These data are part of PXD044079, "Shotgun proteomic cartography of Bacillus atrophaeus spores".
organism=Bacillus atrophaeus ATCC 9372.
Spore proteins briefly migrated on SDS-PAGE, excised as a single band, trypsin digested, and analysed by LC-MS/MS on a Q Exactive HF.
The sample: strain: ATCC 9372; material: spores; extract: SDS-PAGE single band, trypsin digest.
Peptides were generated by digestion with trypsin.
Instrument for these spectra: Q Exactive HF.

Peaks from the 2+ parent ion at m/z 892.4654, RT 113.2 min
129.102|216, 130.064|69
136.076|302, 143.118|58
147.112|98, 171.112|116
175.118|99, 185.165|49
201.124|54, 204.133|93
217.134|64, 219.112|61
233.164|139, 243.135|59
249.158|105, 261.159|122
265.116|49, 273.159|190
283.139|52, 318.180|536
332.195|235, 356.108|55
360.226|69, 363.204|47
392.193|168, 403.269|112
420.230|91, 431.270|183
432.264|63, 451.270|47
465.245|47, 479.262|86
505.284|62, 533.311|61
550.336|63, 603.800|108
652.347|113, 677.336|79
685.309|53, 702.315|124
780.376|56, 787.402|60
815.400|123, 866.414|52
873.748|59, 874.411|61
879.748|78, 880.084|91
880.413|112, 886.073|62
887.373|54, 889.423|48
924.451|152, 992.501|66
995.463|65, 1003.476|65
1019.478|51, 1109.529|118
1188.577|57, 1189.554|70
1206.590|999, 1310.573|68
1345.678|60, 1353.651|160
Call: VAFLFPGQGSQFIGMGK
Confidence: 0.99
Formula: C84H126N20O21S; Calculated monoisotopic mass: 1782.9127 Da; Precursor mass error: +2.0 ppm; Explained intensity: 58%; Bond coverage: 11 of 16; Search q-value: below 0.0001; Taxon: Bacillus atrophaeus; Observed mass: 1782.916 Da; Order not fixed by the main ion series: V1-A2, G7-Q8, G9-Q11, G14-M15
Fragment ions: 147.112 -> y(1); 204.133 -> y(2); 392.193 -> y(4); 505.284 -> y(5); 652.347 -> y(6); 924.451 -> y(9); 1109.529 -> y(11); 1206.590 -> y(12); 603.800 -> y(12)++; 1353.651 -> y(13); 677.336 -> y(13)++; 171.112 -> b(2); 318.180 -> b(3); 431.270 -> b(4); 129.102 -> y(1)-H2O; 1188.577 -> y(12)-H2O; 1189.554 -> y(12)-NH3; 143.118 -> a(2); 403.269 -> a(4); 219.112 -> int. AF; 233.164 -> int. FL-CO; 261.159 -> int. FL; 283.139 -> int. PGQ; 332.195 -> int. AFL; 479.262 -> int. AFLF